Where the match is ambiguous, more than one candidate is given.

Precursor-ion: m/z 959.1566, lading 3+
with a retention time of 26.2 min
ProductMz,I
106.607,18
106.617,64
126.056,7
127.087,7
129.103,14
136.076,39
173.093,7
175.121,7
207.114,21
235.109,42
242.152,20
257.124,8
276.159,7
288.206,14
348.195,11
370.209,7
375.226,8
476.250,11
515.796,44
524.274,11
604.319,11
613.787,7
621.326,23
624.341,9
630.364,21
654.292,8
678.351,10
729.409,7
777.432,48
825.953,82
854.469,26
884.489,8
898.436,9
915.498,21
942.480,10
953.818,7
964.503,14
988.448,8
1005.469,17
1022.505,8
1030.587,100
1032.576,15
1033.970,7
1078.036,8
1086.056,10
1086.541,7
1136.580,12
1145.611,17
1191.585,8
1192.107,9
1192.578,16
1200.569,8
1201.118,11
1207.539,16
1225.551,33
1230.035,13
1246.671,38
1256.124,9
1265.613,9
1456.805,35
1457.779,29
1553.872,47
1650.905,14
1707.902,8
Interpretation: YAIQQTQDGYGPPPITDPSLETKVEK
Confidence: 0.99
Elemental formula: C128H199N31O44 | Calculated mass: 2874.4287 Da | Precursor mass error: +6.7 ppm | Intensity explained: 69% | Cleavages seen: 16 of 25 | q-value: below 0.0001 | Protein match: TolC family protein (C3Y92_18560, A0A4V0YRA6) | Precursor neutral mass: 2874.448 Da | Residues whose order the peaks leave open: Y1-A2, Q7-D8, P14-I15, P18-K23, E25-K26
Labelled peaks:
m/z 129.103: y1-H2O+
m/z 136.076: immonium Y
m/z 207.114: a2+
m/z 235.109: b2+
m/z 242.152: int(IQ)
m/z 257.124: int(QQ)
m/z 276.159: y2+
m/z 348.195: b3+
m/z 370.209: int(IQQ)
m/z 375.226: y3+
m/z 476.250: b4+
m/z 515.796: y9++
m/z 524.274: int(PPITD)
m/z 604.319: b5+
m/z 621.326: int(PPPITD)
m/z 777.432: y14++
m/z 825.953: y15++
m/z 854.469: y16++
m/z 964.503: y18++
m/z 988.448: b9-NH3+
m/z 1005.469: b9+
m/z 1030.587: y9+
m/z 1086.056: y20++
m/z 1136.580: y21++
m/z 1145.611: y10+
m/z 1191.585: y22-H2O++
m/z 1192.107: y22-NH3++
m/z 1207.539: b11-H2O+
m/z 1225.551: b11+
m/z 1246.671: y11+
m/z 1256.124: y23-NH3++
m/z 1456.805: y13+
m/z 1553.872: y14+
m/z 1650.905: y15+
m/z 1707.902: y16+

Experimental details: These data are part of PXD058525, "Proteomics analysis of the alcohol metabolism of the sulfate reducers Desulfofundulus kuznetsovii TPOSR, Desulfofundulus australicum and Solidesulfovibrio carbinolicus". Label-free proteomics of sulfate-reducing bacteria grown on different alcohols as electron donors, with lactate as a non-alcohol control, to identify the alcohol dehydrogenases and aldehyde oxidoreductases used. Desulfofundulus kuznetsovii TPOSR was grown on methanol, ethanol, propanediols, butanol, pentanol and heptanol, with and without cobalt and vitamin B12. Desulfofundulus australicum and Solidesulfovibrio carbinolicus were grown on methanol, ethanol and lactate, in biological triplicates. Experimental condition: material: cells; genotype: wild type; treatment: electron donor: ethanol; dose: 20 mM; medium: sulfate basal medium with cobalt and vitamin B12; time: mid-exponential phase. Proteolysis: trypsin. Spectra were acquired by HCD fragmentation; the instrument was Orbitrap Exploris 480.